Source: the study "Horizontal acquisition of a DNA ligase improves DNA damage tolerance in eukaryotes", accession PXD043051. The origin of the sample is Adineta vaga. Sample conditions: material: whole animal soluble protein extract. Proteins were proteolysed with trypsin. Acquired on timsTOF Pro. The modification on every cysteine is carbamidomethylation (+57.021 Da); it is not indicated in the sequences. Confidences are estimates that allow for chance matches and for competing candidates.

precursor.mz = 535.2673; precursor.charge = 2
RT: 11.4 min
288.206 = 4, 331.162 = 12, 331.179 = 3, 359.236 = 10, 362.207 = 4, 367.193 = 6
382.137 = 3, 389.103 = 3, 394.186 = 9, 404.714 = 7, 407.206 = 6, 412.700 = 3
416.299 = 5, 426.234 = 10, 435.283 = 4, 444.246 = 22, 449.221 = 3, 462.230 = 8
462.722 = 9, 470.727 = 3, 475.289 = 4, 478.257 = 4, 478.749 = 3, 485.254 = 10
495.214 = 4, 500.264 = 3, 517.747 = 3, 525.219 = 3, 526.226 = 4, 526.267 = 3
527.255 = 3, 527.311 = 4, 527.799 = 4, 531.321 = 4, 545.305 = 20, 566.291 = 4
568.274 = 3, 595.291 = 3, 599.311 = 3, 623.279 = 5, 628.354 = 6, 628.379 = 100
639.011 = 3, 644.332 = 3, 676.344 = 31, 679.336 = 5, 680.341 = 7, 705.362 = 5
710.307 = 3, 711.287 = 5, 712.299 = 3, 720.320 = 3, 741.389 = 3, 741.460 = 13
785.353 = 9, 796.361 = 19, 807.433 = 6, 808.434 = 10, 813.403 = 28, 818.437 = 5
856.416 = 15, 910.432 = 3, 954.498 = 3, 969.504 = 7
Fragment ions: 288.206 -> y2 +LR, 359.236 -> y3 +A, 545.305 -> y5 +AD, 676.344 -> y6 +M, 813.403 -> y7 +H, 407.206 -> y7++, 394.186 -> b4, 525.219 -> b5 +M, 711.287 -> b7 +AD, 462.230 -> y8-H2O++, 462.722 -> y8-NH3++
Peptide call: GAQHMADALR (near certain)
Mods: none
Precursor error: +6.2 ppm
Intensity explained: 26%
Backbone bonds with an ion: 5 of 9
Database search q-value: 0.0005
Order taken from the database: G1-Q3, A6-D7, L9-R10